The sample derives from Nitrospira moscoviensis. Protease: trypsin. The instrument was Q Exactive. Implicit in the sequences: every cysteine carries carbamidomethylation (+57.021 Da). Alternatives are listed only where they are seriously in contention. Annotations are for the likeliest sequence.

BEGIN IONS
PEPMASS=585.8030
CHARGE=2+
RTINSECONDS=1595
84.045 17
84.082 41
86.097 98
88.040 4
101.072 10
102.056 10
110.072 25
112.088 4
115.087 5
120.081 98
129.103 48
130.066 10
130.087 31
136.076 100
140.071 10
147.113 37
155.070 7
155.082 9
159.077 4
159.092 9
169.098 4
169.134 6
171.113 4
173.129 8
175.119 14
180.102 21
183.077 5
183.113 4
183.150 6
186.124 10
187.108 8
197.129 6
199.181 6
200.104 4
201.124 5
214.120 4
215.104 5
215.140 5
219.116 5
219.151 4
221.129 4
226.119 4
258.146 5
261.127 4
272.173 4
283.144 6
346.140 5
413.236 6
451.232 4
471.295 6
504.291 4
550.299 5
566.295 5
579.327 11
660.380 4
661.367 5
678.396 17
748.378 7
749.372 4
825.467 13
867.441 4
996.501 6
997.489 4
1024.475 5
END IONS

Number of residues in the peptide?
A total of 9 residues.

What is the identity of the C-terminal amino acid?
Lysine [K].

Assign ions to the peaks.
147.113 -> y1 +K | 579.327 -> y4 +RFE | 678.396 -> y5 +V | 825.467 -> y6 +F | 413.236 -> y6++ | 183.077 -> b2 +(-17.03)-QA | 346.140 -> b3 +Y | 748.378 -> b6 +FVR | 129.103 -> y1-H2O | 130.087 -> y1-NH3 | 258.146 -> y2-H2O | 660.380 -> y5-H2O | 661.367 -> y5-NH3 | 84.045 -> a1 | 155.082 -> a2 | 84.082 -> immonium K-NH3 | 101.072 -> immonium Q | 102.056 -> immonium E | 112.088 -> immonium R-NH3 | 120.081 -> immonium F | 136.076 -> immonium Y

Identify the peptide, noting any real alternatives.
1) (-17.03)-QAYFVRFEK, 99%

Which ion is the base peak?
Ion immonium Y is the peak at m/z 136.076: the immonium ion of tyrosine.